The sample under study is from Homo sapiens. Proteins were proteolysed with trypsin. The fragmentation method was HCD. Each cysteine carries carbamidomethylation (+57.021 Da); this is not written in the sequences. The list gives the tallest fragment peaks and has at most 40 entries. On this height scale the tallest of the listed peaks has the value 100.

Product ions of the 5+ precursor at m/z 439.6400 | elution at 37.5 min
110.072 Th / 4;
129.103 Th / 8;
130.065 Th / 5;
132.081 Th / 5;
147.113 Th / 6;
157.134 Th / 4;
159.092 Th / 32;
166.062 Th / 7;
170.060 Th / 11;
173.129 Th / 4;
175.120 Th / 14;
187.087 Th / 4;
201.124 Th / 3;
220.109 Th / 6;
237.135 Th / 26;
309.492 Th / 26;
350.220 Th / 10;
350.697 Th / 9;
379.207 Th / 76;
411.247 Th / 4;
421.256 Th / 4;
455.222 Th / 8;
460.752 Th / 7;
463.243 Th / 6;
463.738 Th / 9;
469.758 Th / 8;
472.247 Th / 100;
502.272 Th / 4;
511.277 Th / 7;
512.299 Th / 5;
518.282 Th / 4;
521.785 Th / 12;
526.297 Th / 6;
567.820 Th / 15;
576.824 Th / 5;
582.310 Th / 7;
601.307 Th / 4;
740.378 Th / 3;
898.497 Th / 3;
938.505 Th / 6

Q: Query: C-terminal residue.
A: Arginine, R.

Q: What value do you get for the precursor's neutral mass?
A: Multiplying (m/z − 1.00728) by 5 gives a neutral mass of 2193.164 Da.

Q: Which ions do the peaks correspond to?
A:
110.072 → H immonium
159.092 → W immonium
173.129 → int TV-CO
175.120 → y1
201.124 → int TV
237.135 → b2
350.220 → b3
350.697 → y6++
379.207 → y7++
411.247 → y3-NH3
421.256 → b4
460.752 → b10-H2O++
463.243 → y8-H2O++
463.738 → y8-NH3++
469.758 → b10++
472.247 → y8++
521.785 → y9++
526.297 → b11++
567.820 → b12-H2O++
576.824 → b12++
582.310 → y5-NH3
740.378 → y7-NH3
938.505 → b10

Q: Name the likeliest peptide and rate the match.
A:
1. VHLAKSSGSALTVWGTGNPRR | probable

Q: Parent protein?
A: GDP-L-fucose synthase (GFUS, Q13630), residues 195 to 215.

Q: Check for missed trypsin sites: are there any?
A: Yes: after K5 and R20 (2 in all).